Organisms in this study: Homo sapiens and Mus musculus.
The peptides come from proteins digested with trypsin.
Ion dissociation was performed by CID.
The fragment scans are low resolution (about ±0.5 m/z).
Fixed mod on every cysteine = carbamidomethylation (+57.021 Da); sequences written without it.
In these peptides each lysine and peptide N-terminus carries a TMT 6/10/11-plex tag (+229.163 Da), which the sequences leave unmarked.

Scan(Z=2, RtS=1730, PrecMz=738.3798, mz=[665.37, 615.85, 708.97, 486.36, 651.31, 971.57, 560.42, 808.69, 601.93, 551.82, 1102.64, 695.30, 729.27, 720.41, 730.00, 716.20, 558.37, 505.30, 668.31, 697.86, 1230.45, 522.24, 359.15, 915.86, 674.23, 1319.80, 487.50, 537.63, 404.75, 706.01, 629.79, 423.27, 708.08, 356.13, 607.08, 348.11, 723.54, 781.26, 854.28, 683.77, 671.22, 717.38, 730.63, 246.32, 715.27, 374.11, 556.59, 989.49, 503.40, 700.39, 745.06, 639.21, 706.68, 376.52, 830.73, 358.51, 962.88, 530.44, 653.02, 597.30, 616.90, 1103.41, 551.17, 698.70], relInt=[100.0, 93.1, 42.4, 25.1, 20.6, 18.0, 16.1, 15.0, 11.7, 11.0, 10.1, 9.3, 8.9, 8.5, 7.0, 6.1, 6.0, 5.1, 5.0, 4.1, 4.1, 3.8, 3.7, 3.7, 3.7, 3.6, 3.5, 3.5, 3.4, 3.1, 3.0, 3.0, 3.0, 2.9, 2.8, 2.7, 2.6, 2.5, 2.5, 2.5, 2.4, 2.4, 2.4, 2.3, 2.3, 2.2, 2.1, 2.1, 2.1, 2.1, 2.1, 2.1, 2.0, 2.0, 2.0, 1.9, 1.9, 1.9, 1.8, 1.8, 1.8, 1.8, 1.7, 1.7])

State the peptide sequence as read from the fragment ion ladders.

The precursor m/z of 738.3798 at charge 2+ translates to a neutral mass of 1474.745 Da.

Beginning at water plus a proton (19.018), read the y ions from the C-terminus:
y2 246.32: +227.30 = possibly A + R, or L/I + N, or Q + V (order not shown)
y3 374.11: +127.79 = Q
y4 505.30: +131.19 = M
y5 668.31: +163.01 = Y
y(n) 989.49: +321.18 = an open gap
MH+ minus the last y ion: 486.26 = possibly A + W, or C(+57.02) + P, or E + Q, or R + T, after taking off the terminal +229.16 (order not shown)

b series read N-terminus first; origin at a proton (1.007):
b(n) 558.37: +557.36 = an open gap
b(n) 695.30: +136.93 = H
b(n) 808.69: +113.39 = L/I
b(n) 971.57: +162.88 = Y
b(n) 1102.64: +131.07 = M
(MH+ - H2O) less the final b ion: 355.10 = an open gap

Across the two ladders, b 558.37 to the complement of y 989.49: 71.10 = A

Combined: [486.26]AHLYMQ[227.30]. These steps give only the mass of each gap. Mass does not tell L from I, so L stands for either.

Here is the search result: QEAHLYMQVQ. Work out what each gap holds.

Gap 486.26 -> (+229.16)-QE (486.264)
Gap 227.30 -> VQ (227.127)
Its calculated mass is 1474.744 Da, and the precursor gives 1474.745.

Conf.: 99%
Fragment annotation:
  246.32 y2
  374.11 y3
  486.36 b6++
  505.30 y4
  530.44 a3
  551.82 b7++
  558.37 b3
  615.85 b8++
  651.31 y5-NH3
  665.37 b9++
  668.31 y5
  695.30 b4
  729.27 prec-H2O++
  808.69 b5
  971.57 b6
  989.49 y8
  1102.64 b7